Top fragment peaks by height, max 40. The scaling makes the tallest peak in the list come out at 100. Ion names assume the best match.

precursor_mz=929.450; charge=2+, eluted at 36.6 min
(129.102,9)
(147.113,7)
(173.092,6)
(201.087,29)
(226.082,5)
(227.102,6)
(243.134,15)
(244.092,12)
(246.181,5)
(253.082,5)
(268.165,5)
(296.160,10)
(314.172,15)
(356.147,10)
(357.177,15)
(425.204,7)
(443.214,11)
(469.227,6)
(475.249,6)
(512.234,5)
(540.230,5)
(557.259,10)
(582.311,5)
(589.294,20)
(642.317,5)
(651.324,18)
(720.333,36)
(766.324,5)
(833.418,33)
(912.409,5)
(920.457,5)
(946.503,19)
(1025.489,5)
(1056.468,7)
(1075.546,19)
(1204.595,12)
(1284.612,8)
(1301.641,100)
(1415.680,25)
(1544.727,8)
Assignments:
1301.64 → y11
720.33 → y6
833.42 → y7
201.09 → b2
1415.68 → y12
589.29 → y5
946.50 → y8
1075.55 → y9
651.32 → y11(2+)
357.18 → int LEN
314.17 → b3
243.13 → int LE
244.09 → int EN
1204.60 → y10
443.21 → b4
356.15 → int PEE
296.16 → b3-H2O
557.26 → b5
129.10 → y1-H2O
1544.73 → y13
1284.61 → y11-NH3
147.11 → y1
425.20 → b4-H2O
475.25 → y4
469.23 → int PEEL
227.10 → int PE
173.09 → a2
246.18 → y2
582.31 → int PEELL
226.08 → int EN-H2O
540.23 → b5-NH3
642.32 → y11-H2O(2+)
766.32 → b7-NH3
Match: EALENPEELLMNNDVK (99%)
PTMs: none
Calculated mass: 1856.8826 Da
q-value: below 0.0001
Taxon: Cellulophaga lytica
Observed mass: 1856.885 Da
Order not shown by the fragments: E1-A2, N13-D14

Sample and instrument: Organisms in this study: Cellulophaga lytica and Pseudosulfitobacter pseudonitzschiae. Conditions of this sample: material: cells from agar colonies; medium: RMAR agar (1.2% agar). The peptides come from proteins digested with trypsin. MS instrument: Orbitrap Exploris 480 | fragmentation: HCD.